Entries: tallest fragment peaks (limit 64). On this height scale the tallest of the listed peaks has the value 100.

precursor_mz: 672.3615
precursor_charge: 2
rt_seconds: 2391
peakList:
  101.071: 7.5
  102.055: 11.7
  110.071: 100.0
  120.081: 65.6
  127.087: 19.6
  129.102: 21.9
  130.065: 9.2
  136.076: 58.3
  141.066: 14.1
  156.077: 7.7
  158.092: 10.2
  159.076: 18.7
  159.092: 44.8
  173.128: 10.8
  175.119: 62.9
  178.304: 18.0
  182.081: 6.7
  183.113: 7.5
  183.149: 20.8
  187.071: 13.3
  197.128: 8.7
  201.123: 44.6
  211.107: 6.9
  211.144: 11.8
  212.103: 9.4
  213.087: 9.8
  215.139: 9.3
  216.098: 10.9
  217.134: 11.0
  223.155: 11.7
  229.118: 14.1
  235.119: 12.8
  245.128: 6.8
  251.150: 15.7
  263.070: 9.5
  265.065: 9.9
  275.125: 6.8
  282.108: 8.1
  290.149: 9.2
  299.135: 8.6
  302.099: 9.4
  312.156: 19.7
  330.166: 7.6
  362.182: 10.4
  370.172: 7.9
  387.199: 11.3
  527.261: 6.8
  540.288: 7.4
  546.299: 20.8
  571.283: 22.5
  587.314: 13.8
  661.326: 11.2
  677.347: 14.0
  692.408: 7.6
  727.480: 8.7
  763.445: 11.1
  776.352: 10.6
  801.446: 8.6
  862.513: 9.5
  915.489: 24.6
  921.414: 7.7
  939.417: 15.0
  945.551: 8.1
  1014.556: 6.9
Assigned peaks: 175.119 y1 +R | 290.149 y2 +D | 387.199 y3 +P | 587.314 y5 +TV | 801.446 y7 +TI | 915.489 y8 +N | 1014.556 y9 +V | 229.118 b2 +DL | 330.166 b3 +T | 158.092 y1-NH3 | 370.172 y3-NH3 | 211.107 b2-H2O | 312.156 b3-H2O | 201.123 a2
What it could be:
1) DLTVNTITVPDR (99%)
Modified residues: none
Molecular formula: C57H98N16O21
Calculated monoisotopic mass: 1342.7092 Da
Intensity explained: 24%
Cleavages seen: 8 of 11
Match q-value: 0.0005
Observed mass: 1342.708 Da
Peptide ends: one end was not made by the enzyme

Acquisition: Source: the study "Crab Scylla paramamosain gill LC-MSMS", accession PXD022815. Source organism: Scylla paramamosain. Digest: trypsin. Mass spectrometer Orbitrap Fusion Lumos, fragmentation HCD.